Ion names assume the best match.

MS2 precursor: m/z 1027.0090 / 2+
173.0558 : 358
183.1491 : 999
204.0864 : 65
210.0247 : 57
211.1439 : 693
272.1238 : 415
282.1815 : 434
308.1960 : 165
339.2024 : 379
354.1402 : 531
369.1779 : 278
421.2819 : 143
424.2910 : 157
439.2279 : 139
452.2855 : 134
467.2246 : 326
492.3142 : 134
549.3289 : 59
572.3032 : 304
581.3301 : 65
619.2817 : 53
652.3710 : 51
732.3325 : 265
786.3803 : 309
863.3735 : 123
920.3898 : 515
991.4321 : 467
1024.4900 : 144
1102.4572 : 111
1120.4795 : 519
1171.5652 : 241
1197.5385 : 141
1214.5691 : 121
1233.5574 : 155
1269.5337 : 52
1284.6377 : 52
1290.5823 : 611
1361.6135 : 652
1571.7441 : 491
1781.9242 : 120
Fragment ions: y6 = 572.30, y7 = 732.33, y8 = 863.37, y9 = 920.39, y10 = 991.43, y11 = 1120.48, y12 = 1233.56, y13 = 1290.58, y14 = 1361.61, y16 = 1571.74, y16 2+ = 786.38, b1 = 173.06, b2 = 272.12, b3 = 369.18, y11-H2O = 1102.46, internal PL-CO = 183.15, internal PL = 211.14, internal PIA = 282.18, internal PLP = 308.20, internal PIAG = 339.20, internal PLPI = 421.28, internal PIAGI = 452.29, internal PLPIA = 492.31, internal PIAGIE = 581.33
First choice: (carb)-EVPLPIAGIEAGMC(cam)GPDGVK - 90%
Elemental formula: C88H145N23O29S2 | Monoisotopic mass: 2052.0020 Da | Precursor mass error: +0.7 ppm | Backbone bonds with an ion: 13 of 19 | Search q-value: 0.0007 | From protein: Hemopexin (hpxb, A0A1S3MVQ2) | Residues: 384-403 | Taxon: Salmo salar | Observed mass: 2052.003 Da | Stretches of unproven order: P5-I6, G15-K20

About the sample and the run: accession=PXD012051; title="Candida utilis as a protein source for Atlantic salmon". Sample: Salmo salar. The sample: material: blood plasma. Cleavage enzyme: trypsin. The instrument used was Q Exactive.